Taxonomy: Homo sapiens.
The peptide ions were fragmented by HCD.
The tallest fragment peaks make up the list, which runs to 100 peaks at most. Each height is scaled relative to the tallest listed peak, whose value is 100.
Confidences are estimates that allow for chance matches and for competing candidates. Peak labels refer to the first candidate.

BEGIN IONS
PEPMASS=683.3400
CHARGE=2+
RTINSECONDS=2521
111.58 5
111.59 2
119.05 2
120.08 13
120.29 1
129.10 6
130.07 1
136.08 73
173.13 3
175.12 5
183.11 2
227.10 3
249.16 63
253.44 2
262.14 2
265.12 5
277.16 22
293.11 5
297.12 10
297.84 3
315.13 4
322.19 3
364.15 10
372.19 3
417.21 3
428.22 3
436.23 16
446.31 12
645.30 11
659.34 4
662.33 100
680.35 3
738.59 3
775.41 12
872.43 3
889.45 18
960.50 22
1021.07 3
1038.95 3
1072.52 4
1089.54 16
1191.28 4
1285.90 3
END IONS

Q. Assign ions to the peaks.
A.
| m/z | ion |
|---|---|
| 175.12 | y1 +R |
| 322.19 | y2 +F |
| 436.23 | y3 +N |
| 662.33 | y5 +PE |
| 775.41 | y6 +L |
| 889.45 | y7 +N |
| 960.50 | y8 +A |
| 1089.54 | y9 +E |
| 277.16 | b2 +LY |
| 645.30 | y5-NH3 |
| 872.43 | y7-NH3 |
| 249.16 | a2 |
| 227.10 | internal-PE |
| 265.12 | internal-YE-CO |
| 293.11 | internal-YE |
| 297.12 | internal-EAN-H2O |
| 315.13 | internal-EAN |
| 364.15 | internal-YEA |
| 428.22 | internal-EANL |
| 120.08 | Imm-F |
| 136.08 | Imm-Y |

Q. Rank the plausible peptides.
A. LYEANLPENFR, probability 90%

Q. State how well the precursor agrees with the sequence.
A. m/z calculated: 683.3435. Resulting error: -5.1 ppm.